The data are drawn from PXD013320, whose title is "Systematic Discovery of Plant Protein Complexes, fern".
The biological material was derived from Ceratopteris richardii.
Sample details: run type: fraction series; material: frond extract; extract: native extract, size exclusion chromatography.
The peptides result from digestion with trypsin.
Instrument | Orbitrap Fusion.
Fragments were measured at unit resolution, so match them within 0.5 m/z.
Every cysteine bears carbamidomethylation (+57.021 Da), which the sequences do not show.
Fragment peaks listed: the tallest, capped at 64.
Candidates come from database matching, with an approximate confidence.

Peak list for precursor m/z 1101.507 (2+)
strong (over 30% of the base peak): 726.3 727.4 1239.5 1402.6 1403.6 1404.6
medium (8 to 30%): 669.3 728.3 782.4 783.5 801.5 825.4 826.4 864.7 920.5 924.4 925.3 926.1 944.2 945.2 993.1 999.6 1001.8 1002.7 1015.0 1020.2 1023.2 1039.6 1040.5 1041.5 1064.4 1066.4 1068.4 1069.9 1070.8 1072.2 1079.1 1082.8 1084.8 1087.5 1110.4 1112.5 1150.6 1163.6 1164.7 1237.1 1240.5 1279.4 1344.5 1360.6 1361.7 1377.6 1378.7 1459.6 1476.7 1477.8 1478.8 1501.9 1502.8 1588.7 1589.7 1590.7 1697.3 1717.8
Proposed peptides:
1. VTLGDQSVYEADVVGYDEDK (0.99)
Formula: C95H144N22O38 | Protein match: PDZ domain-containing protein (KP509_23G008400, A0A8T2RZM7) | Species: Ceratopteris richardii | Precursor neutral mass: 2200.999 Da | Order not shown by the fragments: V1-Q6, S7-V8, Y16-K20
Fragment annotation: y(12) 1402.6, y(6) 726.3, y(11) 1239.5, y(11) isotope 1240.5, y(7) 825.4, b(13)-NH3 1360.6, y(8) 924.4, y(9) 1039.6, b(11) 1163.6, y(14) 1588.7, y(5) 669.3, b(13) 1377.6, b(8)-H2O 782.4, y(10) 1110.4, b(13) isotope 1378.7, b(13)-NH3 isotope 1361.7, b(11) isotope 1164.7, b(14) 1476.7, b(14)-NH3 1459.6, y(7) isotope 826.4